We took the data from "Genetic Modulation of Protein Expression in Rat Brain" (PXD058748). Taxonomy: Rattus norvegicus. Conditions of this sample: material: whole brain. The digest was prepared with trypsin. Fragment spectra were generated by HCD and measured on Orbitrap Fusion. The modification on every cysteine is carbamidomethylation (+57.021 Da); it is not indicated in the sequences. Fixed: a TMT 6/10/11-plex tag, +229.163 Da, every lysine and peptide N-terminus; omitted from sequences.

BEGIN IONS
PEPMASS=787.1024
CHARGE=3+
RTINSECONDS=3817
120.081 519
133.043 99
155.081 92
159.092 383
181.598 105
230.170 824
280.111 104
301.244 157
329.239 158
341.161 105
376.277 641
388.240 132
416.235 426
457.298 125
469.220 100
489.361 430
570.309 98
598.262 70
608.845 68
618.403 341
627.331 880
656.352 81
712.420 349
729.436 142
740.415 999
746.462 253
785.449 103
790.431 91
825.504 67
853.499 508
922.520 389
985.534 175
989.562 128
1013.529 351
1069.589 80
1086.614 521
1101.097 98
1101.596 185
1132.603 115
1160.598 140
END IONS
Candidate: GEPGGILCFLPGWQEIK
Chance of being right: 0.99
Modified residues: only the fixed ones
Precursor error: +1.8 ppm
Bonds covered: 13 of 16
Protein: ATP-dependent RNA helicase DHX30 (Dhx30, Q5BJS0)
Position in protein: 666-682
Taxon: Rattus norvegicus
Measured neutral mass: 2358.285 Da
Assignments:
mz,ion
120.081,imm F
133.043,imm C(cam)
155.081,int. PG
159.092,imm W
230.170,intact tag
341.161,int. PGW
376.277,y1+
388.240,a2+
416.235,b2+
469.220,int. PGWQ
489.361,y2+
570.309,b4+
598.262,int. PGWQE
618.403,y3+
627.331,b5+
712.420,a6+
729.436,y4-NH3+
740.415,b6+
746.462,y4+
825.504,a7+
853.499,b7+
985.534,a8+
989.562,y6+
1013.529,b8+
1069.589,y7-NH3+
1086.614,y7+
1132.603,a9+
1160.598,b9+